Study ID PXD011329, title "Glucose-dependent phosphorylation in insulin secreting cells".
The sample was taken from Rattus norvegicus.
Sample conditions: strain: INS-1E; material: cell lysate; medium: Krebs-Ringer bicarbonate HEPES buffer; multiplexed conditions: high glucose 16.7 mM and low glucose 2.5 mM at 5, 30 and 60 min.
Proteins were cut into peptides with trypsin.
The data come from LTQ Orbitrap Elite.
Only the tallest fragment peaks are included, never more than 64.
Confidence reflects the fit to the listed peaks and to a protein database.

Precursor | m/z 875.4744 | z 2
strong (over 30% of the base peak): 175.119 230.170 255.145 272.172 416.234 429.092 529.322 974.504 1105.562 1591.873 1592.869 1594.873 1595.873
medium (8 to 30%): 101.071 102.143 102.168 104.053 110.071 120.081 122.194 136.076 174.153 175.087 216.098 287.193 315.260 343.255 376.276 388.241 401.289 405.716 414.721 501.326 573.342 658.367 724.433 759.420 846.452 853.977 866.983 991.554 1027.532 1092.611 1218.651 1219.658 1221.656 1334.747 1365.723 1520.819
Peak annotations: [(175.12, "y(1)+"), (272.17, "y(2)+"), (991.55, "y(8)+"), (1092.61, "y(9)+"), (1221.66, "y(10)+"), (1334.75, "y(11)+"), (287.19, "b(1)+"), (416.23, "b(2)+"), (529.32, "b(3)+"), (658.37, "b(4)+"), (759.42, "b(5)+"), (846.45, "b(6)+"), (974.50, "b(7)+"), (1105.56, "b(8)+"), (1218.65, "b(9)+"), (1365.72, "b(10)+"), (255.15, "y(2)-NH3+"), (388.24, "a(2)+"), (501.33, "a(3)+"), (866.98, "parent-NH3++"), (101.07, "immonium Q"), (104.05, "immonium M"), (120.08, "immonium F"), (230.17, "tag ion"), (1219.66, "b(9)+ iso1")]
Peptide call: [TMT6plex]-GEIETSQMLFIPR
Match probability: 99%
Lower-ranked matches: -
Calculated monoisotopic mass: 1748.9334 Da
Intensity explained: 56%
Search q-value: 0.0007
Species: Rattus norvegicus
Neutral mass: 1748.934 Da